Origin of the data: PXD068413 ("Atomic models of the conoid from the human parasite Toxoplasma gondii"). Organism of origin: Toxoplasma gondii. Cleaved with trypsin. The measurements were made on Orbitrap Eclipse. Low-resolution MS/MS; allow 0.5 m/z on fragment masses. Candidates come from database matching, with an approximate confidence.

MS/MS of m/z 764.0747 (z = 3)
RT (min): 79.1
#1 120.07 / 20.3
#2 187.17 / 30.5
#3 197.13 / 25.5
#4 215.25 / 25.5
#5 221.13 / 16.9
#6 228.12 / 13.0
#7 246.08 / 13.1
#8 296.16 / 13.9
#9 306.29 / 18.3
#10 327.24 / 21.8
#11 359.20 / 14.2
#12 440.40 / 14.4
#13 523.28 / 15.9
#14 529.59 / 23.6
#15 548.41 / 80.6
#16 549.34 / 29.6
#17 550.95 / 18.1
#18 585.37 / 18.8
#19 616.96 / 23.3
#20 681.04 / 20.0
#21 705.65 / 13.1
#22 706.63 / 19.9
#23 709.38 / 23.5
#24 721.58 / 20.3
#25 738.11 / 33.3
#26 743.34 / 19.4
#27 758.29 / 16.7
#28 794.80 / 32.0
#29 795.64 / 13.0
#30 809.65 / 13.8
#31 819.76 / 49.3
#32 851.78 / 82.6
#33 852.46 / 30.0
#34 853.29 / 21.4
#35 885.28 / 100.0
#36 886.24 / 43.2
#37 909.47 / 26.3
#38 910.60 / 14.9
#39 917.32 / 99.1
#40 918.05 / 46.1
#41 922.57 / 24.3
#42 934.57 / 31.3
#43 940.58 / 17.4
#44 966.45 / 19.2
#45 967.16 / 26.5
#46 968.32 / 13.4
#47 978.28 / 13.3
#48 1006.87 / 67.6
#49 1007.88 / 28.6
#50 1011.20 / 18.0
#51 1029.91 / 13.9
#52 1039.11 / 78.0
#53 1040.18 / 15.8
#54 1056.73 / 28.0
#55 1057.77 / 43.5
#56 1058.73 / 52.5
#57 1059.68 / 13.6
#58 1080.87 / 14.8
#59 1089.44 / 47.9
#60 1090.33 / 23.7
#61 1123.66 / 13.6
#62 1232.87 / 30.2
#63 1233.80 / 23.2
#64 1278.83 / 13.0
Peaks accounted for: 548.41 -> y4 | 819.76 -> y6 +RD | 550.95 -> y9^2 +PAL | 681.04 -> y11^2 +IM[Oxidation] | 738.11 -> y12^2 +N | 794.80 -> y13^2 +I | 851.78 -> y14^2 +N | 917.32 -> y15^2 +M | 966.45 -> y16^2 +V | 1089.44 -> y19^2 +TGS | 215.25 -> b2 +IT | 359.20 -> b4 +GS | 1058.73 -> b19^2 | 197.13 -> b2-H2O | 440.40 -> b5-H2O | 187.17 -> a2 | 758.29 -> prec-H2O^3 | 549.34 -> y4 iso1
Top candidate: ITGSVMNINIM[Oxidation]PALRDPIYR (confidence 0.99)
PTMs: oxidation on M11 | Precursor mass error: +2.1 ppm | Explained intensity: 37% | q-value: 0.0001 | Protein: Phosphatidylserine decarboxylase proenzyme, mitochondrial (TGME49_225550, S8F0R8) | Protein's organism: Toxoplasma gondii | Observed mass: 2289.202 Da